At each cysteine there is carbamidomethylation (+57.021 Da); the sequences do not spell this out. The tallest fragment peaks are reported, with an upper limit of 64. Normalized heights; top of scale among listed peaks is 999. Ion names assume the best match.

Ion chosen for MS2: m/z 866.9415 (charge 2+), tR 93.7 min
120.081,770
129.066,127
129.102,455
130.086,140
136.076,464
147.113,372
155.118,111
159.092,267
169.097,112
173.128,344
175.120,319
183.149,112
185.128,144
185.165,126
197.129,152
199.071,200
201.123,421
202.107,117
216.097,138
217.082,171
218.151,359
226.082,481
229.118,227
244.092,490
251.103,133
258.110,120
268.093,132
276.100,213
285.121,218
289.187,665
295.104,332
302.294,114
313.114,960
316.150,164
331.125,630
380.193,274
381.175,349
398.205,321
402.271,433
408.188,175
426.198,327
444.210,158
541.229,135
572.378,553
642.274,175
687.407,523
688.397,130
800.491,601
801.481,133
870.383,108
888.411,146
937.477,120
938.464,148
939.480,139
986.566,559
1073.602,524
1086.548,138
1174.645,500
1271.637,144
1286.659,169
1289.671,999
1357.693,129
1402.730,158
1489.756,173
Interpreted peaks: 147.113 is y1; 218.151 is y2; 289.187 is y3; 402.271 is y4; 572.378 is y6; 687.407 is y7; 800.491 is y8; 986.566 is y9; 1073.602 is y10; 1174.645 is y11; 1289.671 is y12; 244.092 is b2; 331.125 is b3; 444.210 is b4; 129.102 is y1-H2O; 130.086 is y1-NH3; 201.123 is y2-NH3; 226.082 is b2-H2O; 313.114 is b3-H2O; 426.198 is b4-H2O; 541.229 is b5-H2O; 642.274 is b6-H2O; 216.097 is a2; 185.128 is int IA; 199.071 is int DT-H2O; 217.082 is int DT; 229.118 is int ID; 316.150 is int SID; 159.092 is immonium W
ID: ENSIDTSWLDGLIAAK
Confidence: very strong, 99%
Modified residues: none | Calculated mass: 1731.8679 Da | Mass error: +0.3 ppm | Explained intensity: 63% | Bonds covered: 13 of 15 | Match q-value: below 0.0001 | Organism: Ectocarpus siliculosus | Neutral mass: 1731.868 Da

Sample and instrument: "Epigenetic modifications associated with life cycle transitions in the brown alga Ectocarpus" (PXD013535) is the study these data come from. Species sampled: Ectocarpus siliculosus. Recorded for this sample: strain: Ec32; material: histones from isolated nuclei; extract: acid-extracted histones, SDS-PAGE gel band, protease digest. Digestion protease: trypsin. Instrument: Q Exactive HF-X, HCD.